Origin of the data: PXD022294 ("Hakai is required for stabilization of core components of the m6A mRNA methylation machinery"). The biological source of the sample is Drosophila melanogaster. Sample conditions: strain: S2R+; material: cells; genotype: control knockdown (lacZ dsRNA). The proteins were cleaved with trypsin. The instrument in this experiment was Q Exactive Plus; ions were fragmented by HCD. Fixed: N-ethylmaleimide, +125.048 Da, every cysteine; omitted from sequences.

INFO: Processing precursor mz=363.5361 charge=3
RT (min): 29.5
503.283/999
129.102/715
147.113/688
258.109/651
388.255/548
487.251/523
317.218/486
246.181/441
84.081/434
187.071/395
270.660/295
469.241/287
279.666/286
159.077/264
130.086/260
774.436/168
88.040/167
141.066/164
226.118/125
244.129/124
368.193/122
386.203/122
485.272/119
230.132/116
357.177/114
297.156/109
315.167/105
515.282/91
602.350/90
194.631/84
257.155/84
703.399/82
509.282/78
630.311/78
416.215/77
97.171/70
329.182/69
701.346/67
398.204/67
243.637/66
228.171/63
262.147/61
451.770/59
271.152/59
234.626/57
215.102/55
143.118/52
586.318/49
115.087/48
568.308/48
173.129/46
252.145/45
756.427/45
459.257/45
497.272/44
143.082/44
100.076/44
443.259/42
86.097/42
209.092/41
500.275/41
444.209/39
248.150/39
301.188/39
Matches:
1) ADKATVDAAVK, 0.99
Modified residues: none
Elemental formula: C46H81N13O17
Share of listed intensity explained: 81%
Backbone bonds with an ion: 10 of 10
Stretches of unproven order: none
Peak annotations:
imm. K-NH3: 84.081
imm. D: 88.040
internal AA-CO: 115.087
y1-H2O: 129.102
y1-NH3: 130.086
internal AA: 143.082
y1: 147.113
a2: 159.077
b2: 187.071
y4^2: 194.631
internal VD: 215.102
y2-H2O: 228.171
b5^2: 244.129
y2: 246.181
y5^2: 252.145
internal DAA: 258.109
b3-H2O: 297.156
internal KAT: 301.188
b3: 315.167
y3: 317.218
internal VDAA: 357.177
b4-H2O: 368.193
b4: 386.203
y4: 388.255
internal DKAT: 416.215
y9-NH3^2: 443.259
y9^2: 451.770
a5: 459.257
b5-H2O: 469.241
y5-H2O: 485.272
b5: 487.251
y10-H2O^2: 500.275
y5: 503.283
y10^2: 509.282
b6-H2O: 568.308
b6: 586.318
y6: 602.350
b7: 701.346
y7: 703.399
y8-H2O: 756.427
y8: 774.436